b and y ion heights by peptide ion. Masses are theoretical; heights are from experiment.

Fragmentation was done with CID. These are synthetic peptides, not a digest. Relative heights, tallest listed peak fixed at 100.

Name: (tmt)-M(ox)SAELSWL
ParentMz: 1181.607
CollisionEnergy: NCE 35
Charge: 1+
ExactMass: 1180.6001
MZ | rel. int. (%) | Annotation
377.206 | 3 | b1
464.238 | 4 | b2
535.275 | 8 | b3
664.317 | 44 | b4
777.401 | 84 | b5
805.409 | 1 | y7
864.433 | 100 | b6
1050.513 | 96 | b7
//

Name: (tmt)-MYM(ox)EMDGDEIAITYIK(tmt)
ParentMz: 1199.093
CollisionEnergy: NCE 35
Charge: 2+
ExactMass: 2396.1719
MZ | rel. int. (%) | Annotation
361.211 | 5 | b1
376.276 | 27 | y1
489.360 | 21 | y2
524.274 | 16 | b2
590.363 | 1 | y8²⁺
652.423 | 27 | y3
671.309 | 3 | b3
733.901 | 3 | y11²⁺
753.471 | 58 | y4
799.421 | 2 | y12²⁺
800.352 | 10 | b4
863.942 | 4 | y13²⁺
866.555 | 24 | y5
931.393 | 11 | b5
937.592 | 49 | y6
1018.992 | 4 | y15²⁺
1046.419 | 60 | b6
1050.676 | 21 | y7
1103.441 | 7 | b7
1179.719 | 38 | y8
1218.468 | 23 | b8
1294.746 | 5 | y9
1347.510 | 19 | b9
1351.767 | 100 | y10
1460.594 | 17 | b10
1466.794 | 15 | y11
1531.632 | 19 | b11
1597.834 | 6 | y12
1644.716 | 19 | b12
1726.877 | 2 | y13
1745.763 | 5 | b13
1873.912 | 3 | y14
1908.827 | 3 | b14
//

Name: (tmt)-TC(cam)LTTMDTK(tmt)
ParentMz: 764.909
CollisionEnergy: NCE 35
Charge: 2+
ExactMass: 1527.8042
MZ | rel. int. (%) | Annotation
331.218 | 8 | b1
376.276 | 11 | y1
463.247 | 3 | y6²⁺
477.323 | 96 | y2
491.249 | 12 | b2
592.350 | 13 | y3
599.804 | 1 | y8²⁺
604.333 | 15 | b3
705.380 | 19 | b4
723.391 | 14 | y4
806.428 | 11 | b5
824.439 | 17 | y5
925.486 | 21 | y6
937.468 | 7 | b6
1038.570 | 10 | y7
1052.495 | 100 | b7
1153.543 | 5 | b8
1198.601 | 12 | y8
//

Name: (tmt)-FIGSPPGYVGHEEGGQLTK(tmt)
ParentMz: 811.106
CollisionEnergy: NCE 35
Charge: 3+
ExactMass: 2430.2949
MZ | rel. int. (%) | Annotation
359.737 | 16 | y4²⁺
376.276 | 100 | y1
377.239 | 37 | b1
388.247 | 3 | y5²⁺
416.758 | 8 | y6²⁺
477.323 | 50 | y2
481.279 | 3 | y7²⁺
490.323 | 21 | b2
545.801 | 61 | y8²⁺
547.344 | 24 | b3
590.407 | 47 | y3
614.330 | 42 | y9²⁺
634.376 | 68 | b4
642.841 | 3 | y10²⁺
671.361 | 61 | b11²⁺
692.375 | 32 | y11²⁺
718.466 | 37 | y4
731.429 | 21 | b5
735.883 | 74 | b12²⁺
773.907 | 37 | y12²⁺
775.488 | 68 | y5
800.404 | 61 | b13²⁺
802.418 | 84 | y13²⁺
828.915 | 21 | b14²⁺
832.509 | 74 | y6
850.944 | 13 | y14²⁺
857.425 | 24 | b15²⁺
885.503 | 18 | b7
899.470 | 50 | y15²⁺
921.455 | 55 | b16²⁺
942.986 | 11 | y16²⁺
961.552 | 68 | y7
971.497 | 21 | y17²⁺
977.997 | 34 | b17²⁺
1028.039 | 18 | y18²⁺
1028.521 | 45 | b18²⁺
1048.567 | 32 | b8
1090.594 | 53 | y8
1147.635 | 47 | b9
1204.656 | 39 | b10
1227.653 | 11 | y9
1284.675 | 21 | y10
1341.715 | 5 | b11
1383.743 | 3 | y11
//

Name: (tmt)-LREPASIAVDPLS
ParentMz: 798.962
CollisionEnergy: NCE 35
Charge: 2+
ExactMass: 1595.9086
MZ | rel. int. (%) | Annotation
316.187 | 25 | y3
499.355 | 50 | b2
534.324 | 100 | b8²⁺
583.858 | 100 | b9²⁺
689.898 | 100 | b11²⁺
1166.709 | 25 | b9
1281.736 | 50 | b10
//